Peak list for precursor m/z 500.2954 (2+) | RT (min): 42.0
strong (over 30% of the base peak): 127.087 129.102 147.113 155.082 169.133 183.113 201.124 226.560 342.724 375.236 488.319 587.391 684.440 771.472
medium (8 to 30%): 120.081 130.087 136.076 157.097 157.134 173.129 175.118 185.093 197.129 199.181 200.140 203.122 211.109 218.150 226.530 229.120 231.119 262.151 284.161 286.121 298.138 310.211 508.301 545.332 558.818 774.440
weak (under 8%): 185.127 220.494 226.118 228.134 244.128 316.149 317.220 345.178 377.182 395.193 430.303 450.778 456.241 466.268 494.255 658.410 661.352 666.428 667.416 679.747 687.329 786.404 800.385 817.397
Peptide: EVSPVLISR
Confidence: 99%
Modifications: none; Chemical formula: C44H78N12O14; Matched intensity: 52%; Bonds covered: 7 of 8; Protein match: TATA-binding protein interacting (TIP20) domain-containing protein (FOMPIDRAFT_1061571, S8FI96); Precursor neutral mass: 998.576 Da
Labelled peaks: a2 at 201.124, y7 at 771.472, y4 at 488.319, y6 at 684.440, y6²⁺ at 342.724, PV-CO internal at 169.133, y3 at 375.236, y5 at 587.391, PV internal at 197.129, y2 at 262.151, b2 at 229.120, b3-H2O at 298.138, y1 at 175.118, SP internal at 185.093, SP-CO internal at 157.097, b2-H2O at 211.109, VSP internal at 284.161, PVL internal at 310.211, b4-H2O at 395.193, b5-H2O at 494.255, y6-H2O at 666.428, y6-NH3 at 667.416, b3 at 316.149

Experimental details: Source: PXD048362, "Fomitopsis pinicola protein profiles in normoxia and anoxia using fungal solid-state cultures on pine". The sample derives from Fomitopsis pinicola. The protease used was trypsin. Which instrument? Orbitrap Exploris 480.